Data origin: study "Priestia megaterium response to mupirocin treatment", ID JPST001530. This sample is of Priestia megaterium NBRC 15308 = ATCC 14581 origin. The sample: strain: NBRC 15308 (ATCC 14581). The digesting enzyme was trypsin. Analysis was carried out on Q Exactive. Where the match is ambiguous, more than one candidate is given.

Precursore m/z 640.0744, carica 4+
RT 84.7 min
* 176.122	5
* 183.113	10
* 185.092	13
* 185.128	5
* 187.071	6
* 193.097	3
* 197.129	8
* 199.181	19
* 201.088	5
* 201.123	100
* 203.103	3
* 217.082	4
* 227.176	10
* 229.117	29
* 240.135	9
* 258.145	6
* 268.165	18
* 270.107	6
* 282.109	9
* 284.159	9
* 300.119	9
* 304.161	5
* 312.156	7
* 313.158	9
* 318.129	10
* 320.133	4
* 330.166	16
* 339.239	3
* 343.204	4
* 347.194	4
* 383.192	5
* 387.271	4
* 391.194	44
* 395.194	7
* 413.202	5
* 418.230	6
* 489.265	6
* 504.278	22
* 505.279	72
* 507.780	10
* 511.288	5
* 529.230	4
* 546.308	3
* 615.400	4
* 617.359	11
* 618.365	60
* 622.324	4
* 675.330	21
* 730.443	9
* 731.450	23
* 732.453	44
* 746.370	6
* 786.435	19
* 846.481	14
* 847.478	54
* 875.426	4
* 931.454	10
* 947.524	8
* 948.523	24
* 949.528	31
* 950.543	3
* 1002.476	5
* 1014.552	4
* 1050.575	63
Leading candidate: AIEEEFGVTAAAPVAVAGGAAGEAAAEK [0.90]
Modifications: none
Calculated mass: 2556.2708 Da
Mass error: -0.9 ppm
Share of listed intensity explained: 9%
Neutral mass: 2556.268 Da
Ion assignments:
| m/z | ion |
|---|---|
| 347.194 | y3+ |
| 418.230 | y4+ |
| 489.265 | y5+ |
| 675.330 | y7+ |
| 746.370 | y8+ |
| 931.454 | y11+ |
| 1002.476 | y12+ |
| 185.128 | b2+ |
| 875.426 | b8+ |
| 258.145 | y2-H2O+ |
| 330.166 | y3-NH3+ |